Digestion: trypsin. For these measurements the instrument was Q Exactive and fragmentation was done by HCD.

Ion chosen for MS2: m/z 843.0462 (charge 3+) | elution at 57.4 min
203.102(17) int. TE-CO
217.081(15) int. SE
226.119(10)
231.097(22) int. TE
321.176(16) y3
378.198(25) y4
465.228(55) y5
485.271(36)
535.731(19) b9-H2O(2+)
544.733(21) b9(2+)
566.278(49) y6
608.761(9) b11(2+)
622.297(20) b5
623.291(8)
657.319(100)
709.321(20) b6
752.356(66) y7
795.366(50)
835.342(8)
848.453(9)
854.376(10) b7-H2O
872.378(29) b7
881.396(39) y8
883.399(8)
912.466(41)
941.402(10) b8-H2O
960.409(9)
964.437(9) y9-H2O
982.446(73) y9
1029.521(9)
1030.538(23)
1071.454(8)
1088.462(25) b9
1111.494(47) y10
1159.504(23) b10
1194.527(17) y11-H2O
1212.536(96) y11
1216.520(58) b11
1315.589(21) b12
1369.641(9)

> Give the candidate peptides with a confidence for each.
IEHNQSYSEAGVTETEWTSGSSK
Match probability: 0.99

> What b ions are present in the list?
b5, b6, b7, b9, b10, b11 and b12.

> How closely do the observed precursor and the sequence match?
m/z calculated: 843.0455. Resulting error: +0.8 ppm.

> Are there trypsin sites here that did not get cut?
Missed sites: 0.

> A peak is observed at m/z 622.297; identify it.
That's b5 at m/z 622.297, in other words the first 5 residues (IEHNQ), charge 1+.